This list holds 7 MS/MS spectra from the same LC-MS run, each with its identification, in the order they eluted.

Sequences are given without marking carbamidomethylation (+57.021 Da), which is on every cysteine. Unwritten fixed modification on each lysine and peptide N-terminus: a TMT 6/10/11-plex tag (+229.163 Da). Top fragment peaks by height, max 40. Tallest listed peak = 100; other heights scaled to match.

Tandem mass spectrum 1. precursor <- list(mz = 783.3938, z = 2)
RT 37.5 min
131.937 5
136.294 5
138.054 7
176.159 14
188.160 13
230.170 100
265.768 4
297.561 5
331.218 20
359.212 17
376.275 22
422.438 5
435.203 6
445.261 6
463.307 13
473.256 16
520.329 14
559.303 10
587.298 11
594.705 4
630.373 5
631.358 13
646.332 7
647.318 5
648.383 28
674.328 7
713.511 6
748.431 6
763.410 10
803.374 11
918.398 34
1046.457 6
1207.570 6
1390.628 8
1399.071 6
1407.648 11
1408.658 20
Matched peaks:
  376.275 y1
  463.307 y2
  520.329 y3
  648.383 y4
  763.410 y5
  1207.570 y9
  359.212 b1
  473.256 b2
  587.298 b3
  674.328 b4
  803.374 b5
  918.398 b6
  1046.457 b7
  630.373 y4-H2O
  631.358 y4-NH3
  331.218 a1
  445.261 a2
  559.303 a3
  646.332 a4
  230.170 cleaved tag
Best hit: ENNSEDQGSK, probability 99%
Precursor error: -0.3 ppm
Residues whose order the peaks leave open: none

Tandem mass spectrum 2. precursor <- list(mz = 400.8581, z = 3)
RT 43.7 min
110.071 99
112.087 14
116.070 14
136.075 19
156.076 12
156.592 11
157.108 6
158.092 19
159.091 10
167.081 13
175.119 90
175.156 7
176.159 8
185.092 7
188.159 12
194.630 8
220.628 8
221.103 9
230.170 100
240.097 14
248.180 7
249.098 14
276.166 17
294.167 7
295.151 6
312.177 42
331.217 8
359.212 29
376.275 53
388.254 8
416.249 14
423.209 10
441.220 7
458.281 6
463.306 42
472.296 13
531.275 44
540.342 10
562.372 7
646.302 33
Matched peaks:
  175.119 y1
  312.177 y2
  156.592 y2++
  441.220 y3
  416.249 b1
  531.275 b2
  646.302 b3
  157.108 y1-H2O
  158.092 y1-NH3
  294.167 y2-H2O
  295.151 y2-NH3
  423.209 y3-H2O
  388.254 a1
  110.071 imm(H)
  112.087 imm(R-NH3)
  159.091 imm(W)
  230.170 cleaved tag
Best hit: WDDNEHR, probability 99%
Precursor error: +0.2 ppm
Residues whose order the peaks leave open: none

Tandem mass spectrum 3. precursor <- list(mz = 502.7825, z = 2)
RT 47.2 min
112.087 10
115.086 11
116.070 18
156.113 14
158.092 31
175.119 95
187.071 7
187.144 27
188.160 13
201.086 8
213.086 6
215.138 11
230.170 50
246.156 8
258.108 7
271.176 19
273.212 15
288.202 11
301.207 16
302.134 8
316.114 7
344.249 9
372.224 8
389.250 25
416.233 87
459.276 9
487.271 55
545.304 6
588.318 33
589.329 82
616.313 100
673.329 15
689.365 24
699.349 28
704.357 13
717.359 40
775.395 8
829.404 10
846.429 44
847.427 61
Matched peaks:
  175.119 y1
  288.202 y2
  389.250 y3
  589.329 y5
  704.357 y6
  301.207 b1
  416.233 b2
  487.271 b3
  616.313 b4
  717.359 b5
  158.092 y1-NH3
  271.176 y2-NH3
  372.224 y3-NH3
  699.349 b5-H2O
  273.212 a1
  459.276 a3
  588.318 a4
  689.365 a5
  187.071 DA internal
  187.144 TL-CO internal
  201.086 AE internal
  215.138 TL internal
  302.134 AET internal
  316.114 DAE internal
  112.087 imm(R-NH3)
  230.170 cleaved tag
Best hit: ADAETLR, probability 99%
Precursor error: +0.3 ppm
Residues whose order the peaks leave open: none

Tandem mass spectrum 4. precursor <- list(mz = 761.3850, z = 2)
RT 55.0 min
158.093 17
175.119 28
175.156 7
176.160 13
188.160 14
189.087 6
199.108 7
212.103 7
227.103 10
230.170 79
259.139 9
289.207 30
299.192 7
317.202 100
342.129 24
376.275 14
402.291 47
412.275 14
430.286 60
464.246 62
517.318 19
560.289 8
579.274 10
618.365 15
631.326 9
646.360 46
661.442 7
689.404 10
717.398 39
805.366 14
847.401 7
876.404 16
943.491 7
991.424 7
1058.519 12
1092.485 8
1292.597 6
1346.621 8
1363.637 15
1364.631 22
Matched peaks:
  175.119 y1
  464.246 y4
  579.274 y5
  805.366 y7
  876.404 y8
  1092.485 y10
  317.202 b1
  430.286 b2
  517.318 b3
  646.360 b4
  717.398 b5
  943.491 b7
  1058.519 b8
  158.093 y1-NH3
  259.139 y2-NH3
  412.275 b2-H2O
  289.207 a1
  402.291 a2
  618.365 a4
  689.404 a5
  189.087 TS internal
  199.108 PE-CO internal
  227.103 PE internal
  342.129 PED internal
  230.170 cleaved tag
Best hit: SLSEAPEDTSTR, probability 99%
Precursor error: +2.2 ppm
Residues whose order the peaks leave open: P6-E7, T9-T11

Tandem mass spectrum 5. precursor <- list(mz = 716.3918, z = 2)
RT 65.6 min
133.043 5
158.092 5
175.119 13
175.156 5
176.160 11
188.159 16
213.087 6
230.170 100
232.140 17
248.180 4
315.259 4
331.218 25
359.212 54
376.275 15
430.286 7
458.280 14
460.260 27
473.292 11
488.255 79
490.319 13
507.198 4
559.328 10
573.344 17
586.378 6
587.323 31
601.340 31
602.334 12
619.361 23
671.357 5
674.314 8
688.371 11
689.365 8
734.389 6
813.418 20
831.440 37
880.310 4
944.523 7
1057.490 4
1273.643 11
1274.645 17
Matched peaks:
  376.275 y1
  490.319 y2
  619.361 y3
  734.389 y4
  831.440 y5
  944.523 y6
  359.212 b1
  488.255 b2
  601.340 b3
  813.418 b5
  473.292 y2-NH3
  602.334 y3-NH3
  331.218 a1
  460.260 a2
  573.344 a3
  213.087 PD internal
  230.170 cleaved tag
Best hit: EELPDENK, probability 99%
Precursor error: +2.2 ppm
Residues whose order the peaks leave open: none

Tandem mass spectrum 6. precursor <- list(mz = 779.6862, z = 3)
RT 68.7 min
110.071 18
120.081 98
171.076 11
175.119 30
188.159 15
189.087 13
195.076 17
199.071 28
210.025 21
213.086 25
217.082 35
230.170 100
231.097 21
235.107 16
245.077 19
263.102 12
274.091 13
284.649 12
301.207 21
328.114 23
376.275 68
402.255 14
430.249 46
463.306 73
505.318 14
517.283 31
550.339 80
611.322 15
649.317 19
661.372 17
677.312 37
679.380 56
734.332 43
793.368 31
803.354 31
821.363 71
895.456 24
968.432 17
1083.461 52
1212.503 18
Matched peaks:
  376.275 y1
  463.306 y2
  550.339 y3
  679.380 y4
  895.456 y6
  301.207 b1
  430.249 b2
  517.283 b3
  677.312 b4
  734.332 b5
  821.363 b6
  968.432 b7
  1083.461 b8
  1212.503 b9
  661.372 y4-H2O
  803.354 b6-H2O
  402.255 a2
  649.317 a4
  793.368 a6
  189.087 ES-CO internal
  199.071 ES-H2O internal
  213.086 ET-H2O internal
  217.082 ES internal
  231.097 ET internal
  235.107 SF internal
  245.077 DE internal
  263.102 FD internal
  120.081 imm(F)
  230.170 cleaved tag
Best hit: AESCGSFDETESEESSK, probability 99%
Precursor error: +0.0 ppm
Residues whose order the peaks leave open: T10-E11, S12-E13

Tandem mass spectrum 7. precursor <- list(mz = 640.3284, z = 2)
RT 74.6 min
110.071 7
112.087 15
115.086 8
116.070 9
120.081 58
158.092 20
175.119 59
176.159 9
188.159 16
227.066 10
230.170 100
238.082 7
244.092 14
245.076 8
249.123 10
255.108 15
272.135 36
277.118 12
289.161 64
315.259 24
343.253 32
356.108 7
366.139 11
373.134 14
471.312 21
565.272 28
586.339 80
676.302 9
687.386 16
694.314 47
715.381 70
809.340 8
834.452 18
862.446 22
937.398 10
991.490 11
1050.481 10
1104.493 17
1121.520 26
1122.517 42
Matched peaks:
  175.119 y1
  289.161 y2
  565.272 y4
  694.314 y5
  809.340 y6
  937.398 y7
  343.253 b1
  471.312 b2
  586.339 b3
  715.381 b4
  862.446 b5
  991.490 b6
  158.092 y1-NH3
  272.135 y2-NH3
  676.302 y5-H2O
  315.259 a1
  687.386 a4
  834.452 a5
  227.066 DE-H2O internal
  244.092 QD internal
  245.076 DE internal
  249.123 EF-CO internal
  277.118 EF internal
  373.134 QDE internal
  112.087 imm(R-NH3)
  120.081 imm(F)
  230.170 cleaved tag
Best hit: LQDEFENR, probability 99%
Precursor error: +1.2 ppm
Residues whose order the peaks leave open: none

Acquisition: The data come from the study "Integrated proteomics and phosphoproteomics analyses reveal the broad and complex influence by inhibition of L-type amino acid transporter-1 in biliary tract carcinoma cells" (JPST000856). organism=Homo sapiens. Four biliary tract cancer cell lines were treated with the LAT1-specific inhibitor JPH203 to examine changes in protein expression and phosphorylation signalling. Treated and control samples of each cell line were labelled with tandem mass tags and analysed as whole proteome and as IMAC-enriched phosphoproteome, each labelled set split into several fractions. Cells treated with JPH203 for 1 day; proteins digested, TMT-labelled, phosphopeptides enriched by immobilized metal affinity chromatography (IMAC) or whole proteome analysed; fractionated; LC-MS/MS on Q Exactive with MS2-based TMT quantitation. Sample conditions: strain: KKU-100; material: biliary tract cancer cells; extract: whole proteome. Digestion of the proteins employed trypsin. Recorded on Q Exactive.